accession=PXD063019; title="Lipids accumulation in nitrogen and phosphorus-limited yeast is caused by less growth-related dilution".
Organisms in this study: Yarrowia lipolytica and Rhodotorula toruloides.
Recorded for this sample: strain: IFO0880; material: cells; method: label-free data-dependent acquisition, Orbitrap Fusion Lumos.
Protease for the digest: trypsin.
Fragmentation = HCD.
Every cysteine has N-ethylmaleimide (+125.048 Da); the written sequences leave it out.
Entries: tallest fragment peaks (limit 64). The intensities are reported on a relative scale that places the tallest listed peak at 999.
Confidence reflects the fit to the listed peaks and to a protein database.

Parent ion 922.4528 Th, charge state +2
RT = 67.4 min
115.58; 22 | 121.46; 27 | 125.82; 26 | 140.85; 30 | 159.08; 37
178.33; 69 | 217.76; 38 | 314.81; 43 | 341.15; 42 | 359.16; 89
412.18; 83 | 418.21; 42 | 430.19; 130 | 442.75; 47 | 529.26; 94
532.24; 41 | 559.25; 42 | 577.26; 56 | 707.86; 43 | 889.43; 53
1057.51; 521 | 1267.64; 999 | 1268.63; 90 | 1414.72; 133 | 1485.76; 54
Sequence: SAQ[Deamidated]AAFPIPAGMTAEQPR
Estimated confidence: 90%
Mods: deamidation on Q3; Calculated mass: 1842.8934 Da; Precursor mass error: -1.3 ppm; Explained intensity: 83%; Bond coverage: 6 of 17; Residues the ladder does not order: S1-A2, Q3-A4, P7-I8, P9-A10, G11-R18
Ion assignments: 159.08 b2, 341.15 b4-18, 359.16 b4, 412.18 b5-18, 430.19 b5, 529.26 y10(2+), 559.25 b6-18, 577.26 b6, 707.86 y13(2+), 889.43 y8, 1057.51 y10, 1267.64 y12, 1414.72 y13, 1485.76 y14